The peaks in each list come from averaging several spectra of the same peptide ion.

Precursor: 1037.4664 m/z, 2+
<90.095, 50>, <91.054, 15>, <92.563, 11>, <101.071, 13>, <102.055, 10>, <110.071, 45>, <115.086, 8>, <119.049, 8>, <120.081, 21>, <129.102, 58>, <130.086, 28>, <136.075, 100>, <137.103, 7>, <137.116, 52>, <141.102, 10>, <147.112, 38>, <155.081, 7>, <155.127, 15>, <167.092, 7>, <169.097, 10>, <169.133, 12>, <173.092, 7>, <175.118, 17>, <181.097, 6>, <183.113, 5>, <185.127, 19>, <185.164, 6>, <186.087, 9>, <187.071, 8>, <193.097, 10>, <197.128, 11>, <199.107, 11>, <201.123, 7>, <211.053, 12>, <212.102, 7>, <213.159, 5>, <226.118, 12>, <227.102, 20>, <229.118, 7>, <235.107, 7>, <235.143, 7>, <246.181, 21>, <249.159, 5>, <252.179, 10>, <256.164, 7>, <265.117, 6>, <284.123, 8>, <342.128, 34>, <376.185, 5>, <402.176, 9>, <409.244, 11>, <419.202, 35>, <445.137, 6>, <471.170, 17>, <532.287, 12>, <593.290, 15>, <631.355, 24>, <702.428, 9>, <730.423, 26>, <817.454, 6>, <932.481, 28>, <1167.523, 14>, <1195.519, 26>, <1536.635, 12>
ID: RFDIVVSDC(+57.02)CPEDEYVK
How sure: 99%
Alternative assignments: none close
Modifications: carbamidomethylation on C9; Calculated mass: 2072.9183 Da; Share of listed intensity explained: 52%; Bond coverage: 11 of 16; Protein match: Deoxyribose operon repressor (deoR, P0ACK5); Residues: 225-241; Taxon: Escherichia coli; Order not fixed by the main ion series: R1-D3, C9-C10, P11-D13
Fragment matches: [(102.055, "imm(E)"), (120.081, "imm(F)"), (129.102, "y1-18"), (130.086, "y1-17"), (136.075, "imm(Y)"), (147.112, "y1"), (246.181, "y2"), (342.128, "int(PED)"), (376.185, "int(FDI)"), (402.176, "b3-17"), (409.244, "y3"), (419.202, "b3"), (445.137, "int(CPED)"), (471.170, "int(PEDE)"), (532.287, "b4"), (631.355, "b5"), (702.428, "a6"), (730.423, "b6"), (817.454, "b7"), (932.481, "b8"), (1167.523, "a10"), (1195.519, "b10"), (1536.635, "b13")]

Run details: Sample species: Escherichia coli. Fragmented using HCD.